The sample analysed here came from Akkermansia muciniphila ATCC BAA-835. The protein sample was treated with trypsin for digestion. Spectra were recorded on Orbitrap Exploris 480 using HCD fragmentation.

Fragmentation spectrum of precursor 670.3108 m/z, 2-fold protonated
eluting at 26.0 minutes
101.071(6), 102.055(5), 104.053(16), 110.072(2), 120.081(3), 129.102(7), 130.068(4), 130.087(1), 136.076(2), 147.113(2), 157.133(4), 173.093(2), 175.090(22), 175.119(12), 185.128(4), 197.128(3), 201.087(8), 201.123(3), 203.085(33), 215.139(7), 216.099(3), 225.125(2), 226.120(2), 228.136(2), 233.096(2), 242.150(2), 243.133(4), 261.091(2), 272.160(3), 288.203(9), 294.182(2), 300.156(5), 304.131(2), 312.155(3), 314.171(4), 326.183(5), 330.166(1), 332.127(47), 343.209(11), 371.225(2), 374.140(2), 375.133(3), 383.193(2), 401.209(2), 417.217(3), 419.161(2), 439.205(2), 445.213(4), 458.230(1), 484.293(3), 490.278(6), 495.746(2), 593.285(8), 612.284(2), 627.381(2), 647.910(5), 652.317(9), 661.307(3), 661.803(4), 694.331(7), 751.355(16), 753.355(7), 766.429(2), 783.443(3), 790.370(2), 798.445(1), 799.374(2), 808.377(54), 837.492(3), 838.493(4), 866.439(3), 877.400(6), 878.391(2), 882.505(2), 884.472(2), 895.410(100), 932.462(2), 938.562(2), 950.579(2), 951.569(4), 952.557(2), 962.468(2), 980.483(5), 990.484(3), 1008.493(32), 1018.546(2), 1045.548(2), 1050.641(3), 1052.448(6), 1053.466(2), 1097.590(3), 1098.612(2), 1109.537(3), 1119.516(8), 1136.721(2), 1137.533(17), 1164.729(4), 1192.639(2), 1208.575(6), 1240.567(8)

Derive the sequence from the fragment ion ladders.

The neutral mass calculated from the precursor m/z 670.3108 and charge 2+ is 1338.607 Da.

y series, reading in from the C-terminus, initial value water plus a proton (19.018):
y1 175.119: +156.101 = R
y3 343.209: +168.090 = tentatively A + P, order unknown
y4 490.278: +147.069 = F
y5 593.285: +103.007 = C
y6 694.331: +101.046 = T
y7 751.355: +57.024 = G
y8 808.377: +57.022 = G
y9 895.410: +87.033 = S
y10 1008.493: +113.083 = L/I
y11 1137.533: +129.040 = E
y12 1208.575: +71.042 = A
Last y ion to whole peptide (MH+): 131.04 = M

The b series is read from the N-terminus and starts from a proton (1.007):
b2 203.085: +202.078 = tentatively A + M, or C + V, or D + S, or T + T, order unknown
b3 332.127: +129.042 = E
b4 445.213: +113.086 = L/I

Partial sequence: MAELSGGTCF[168.090]R. Read L as L or I.

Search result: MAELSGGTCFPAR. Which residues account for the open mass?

Gap 168.090 -> PA (168.090)
Whole peptide: calculated 1338.606 Da, measured 1338.607.

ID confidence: firm
Interpreted peaks: 895.410 -> y9, 808.377 -> y8, 332.127 -> b3, 203.085 -> b2, 1008.493 -> y10, 175.090 -> a2, 1137.533 -> y11, 104.053 -> immonium M, 751.355 -> y7, 175.119 -> y1, 343.209 -> y3, 201.087 -> int. AE, 593.285 -> y5, 1119.516 -> y11-18, 694.331 -> y6, 215.139 -> int. EL-28, 1208.575 -> y12, 877.400 -> y9-18, 490.278 -> y4, 102.055 -> immonium E, 326.183 -> y3-17, 661.803 -> parent-17^2+, 314.171 -> int. AEL, 243.133 -> int. EL, 445.213 -> b4, 417.217 -> a4, 990.484 -> y10-18, 120.081 -> immonium F, 216.099 -> int. GGT, 201.123 -> int. LS, 661.307 -> parent-18^2+, 312.155 -> int. ELS-18, 304.131 -> a3, 790.370 -> y8-18, 439.205 -> y9-18^2+, 495.746 -> y10-18^2+, 173.093 -> int. AE-28, 225.125 -> int. EL-18, 330.166 -> int. ELS